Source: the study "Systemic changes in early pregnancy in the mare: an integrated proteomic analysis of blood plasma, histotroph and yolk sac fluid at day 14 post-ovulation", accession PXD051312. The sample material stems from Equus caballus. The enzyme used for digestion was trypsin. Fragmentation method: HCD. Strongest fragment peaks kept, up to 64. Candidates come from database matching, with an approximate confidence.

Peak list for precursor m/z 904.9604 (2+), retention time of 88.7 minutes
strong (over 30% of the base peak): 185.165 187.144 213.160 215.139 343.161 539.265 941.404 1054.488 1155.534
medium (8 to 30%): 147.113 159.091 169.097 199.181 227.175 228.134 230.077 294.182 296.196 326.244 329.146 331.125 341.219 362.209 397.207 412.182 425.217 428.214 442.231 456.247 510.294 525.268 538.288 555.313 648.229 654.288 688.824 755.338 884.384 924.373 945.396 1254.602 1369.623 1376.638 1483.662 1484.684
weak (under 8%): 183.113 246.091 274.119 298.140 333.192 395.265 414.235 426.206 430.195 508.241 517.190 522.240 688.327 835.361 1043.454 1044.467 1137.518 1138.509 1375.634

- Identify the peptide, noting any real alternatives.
  VLLNDVTIGETDNMFK
Estimated confidence: very strong

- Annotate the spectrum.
  147.11: y1 | 185.17: a2 | 187.14: internal-TI-28 | 199.18: internal-LL-28 | 213.16: b2 | 215.14: internal-TI | 227.18: internal-LL | 228.13: internal-LN | 230.08: internal-ND | 246.09: internal-NM | 294.18: y2 | 326.24: b3 | 329.15: internal-NDV | 331.13: internal-TDN | 341.22: internal-LLN | 343.16: internal-LND | 425.22: y3 | 430.20: internal-NDVT | 442.23: internal-LNDV | 456.25: internal-LLND | 522.24: y4-17 | 538.29: b5-17 | 539.27: y4 | 555.31: b5 | 654.29: y5 | 755.34: y6 | 884.38: y7 | 924.37: y8-17 | 941.40: y8 | 1054.49: y9 | 1137.52: y10-18 | 1138.51: y10-17 | 1155.53: y10 | 1254.60: y11 | 1369.62: y12 | 1483.66: y13

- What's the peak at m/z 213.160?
  The ion b2 gives the peak at m/z 213.160; it corresponds to the first 2 residues (VL), charge 1+.